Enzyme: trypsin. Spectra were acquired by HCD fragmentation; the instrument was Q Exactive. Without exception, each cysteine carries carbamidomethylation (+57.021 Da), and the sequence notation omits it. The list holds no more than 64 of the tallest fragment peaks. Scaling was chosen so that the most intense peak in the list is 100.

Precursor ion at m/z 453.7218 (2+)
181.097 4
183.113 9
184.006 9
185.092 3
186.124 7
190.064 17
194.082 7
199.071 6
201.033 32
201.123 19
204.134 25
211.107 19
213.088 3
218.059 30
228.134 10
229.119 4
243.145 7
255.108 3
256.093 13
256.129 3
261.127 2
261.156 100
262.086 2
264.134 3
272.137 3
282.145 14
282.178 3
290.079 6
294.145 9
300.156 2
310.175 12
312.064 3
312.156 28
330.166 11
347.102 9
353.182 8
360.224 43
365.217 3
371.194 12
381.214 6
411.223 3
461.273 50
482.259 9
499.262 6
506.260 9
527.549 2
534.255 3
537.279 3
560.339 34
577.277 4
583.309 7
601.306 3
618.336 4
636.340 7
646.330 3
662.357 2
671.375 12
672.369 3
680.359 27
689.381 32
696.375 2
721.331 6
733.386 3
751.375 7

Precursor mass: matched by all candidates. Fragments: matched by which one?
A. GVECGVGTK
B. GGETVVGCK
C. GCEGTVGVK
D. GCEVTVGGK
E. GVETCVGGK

Option D. Ion types: b and y; matched: 1 for A, 0 for B, 4 for C, 8 for D and 3 for E.

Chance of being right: 99%
Fragment ions: int VT-H2O 183.113 | y2-H2O 186.124 | a2 190.064 | int VT 201.123 | y2 204.134 | int EV-H2O 211.107 | b2 218.059 | int EV 229.119 | y3-H2O 243.145 | y3 261.156 | int CE-CO 262.086 | int CE 290.079 | int EVT-H2O 312.156 | int EVT 330.166 | b3 347.102 | y4 360.224 | y5 461.273 | y6 560.339 | y7-H2O 671.375 | y7 689.381
Apparently also in the isolation window: RDVQFSR, 2+, precursor 454.24. Ions: b2 272.137 | b4 499.262 | y4 537.279 | b5 646.330 | y6 751.375